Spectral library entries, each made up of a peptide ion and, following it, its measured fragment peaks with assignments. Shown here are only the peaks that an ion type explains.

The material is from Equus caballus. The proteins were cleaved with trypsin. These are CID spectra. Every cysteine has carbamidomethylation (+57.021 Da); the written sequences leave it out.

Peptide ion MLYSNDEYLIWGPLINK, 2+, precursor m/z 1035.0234
136.0752 19 Imm-Y
217.1385 55 a2
245.1310 56 b2
261.1585 25 y2
374.2376 39 y3
408.1952 28 b3
584.3777 25 y5
641.3970 100 y6
827.4799 69 y7
853.3286 13 b7
940.5628 33 y8
1129.4769 11 b9
1216.7013 30 y10
1467.6387 14 b12-18
1574.8306 20 y13
Conf.: 0.99

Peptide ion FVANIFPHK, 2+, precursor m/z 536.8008
72.0807 14 Imm-V
86.0965 50 Imm-L/I
110.0696 9 Imm-H
120.0811 51 Imm-F
147.1122 11 y1
219.1484 82 a2
233.1641 21 IF-28 internal
235.1159 18 PH internal
247.1425 28 b2
261.1596 100 IF internal
318.1729 13 b3
381.2234 40 y3
413.7339 28 y7^2+
432.2147 12 b4
528.2841 20 y4
755.4106 12 y6
809.4329 8 y7-17
826.4498 40 y7
Conf.: 0.99

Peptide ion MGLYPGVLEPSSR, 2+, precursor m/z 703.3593
70.0643 9 Imm-P
72.0805 19 Imm-V
86.0953 10 Imm-L/I
158.0921 16 y1-17
175.1190 13 y1
185.0911 7 PS internal
189.0677 14 b2
302.1516 55 b3
334.1759 10 GLY internal
437.2183 87 a4
446.2361 15 y4
465.2108 17 b4
471.2599 63 y9^2+
496.2787 11 PGVLE internal
552.7899 20 y10^2+
575.2709 14 y5
688.3603 22 y6
694.8544 20 parent-17^2+
787.4292 14 y7
844.4548 14 y8
941.5030 100 y9
Conf.: 0.99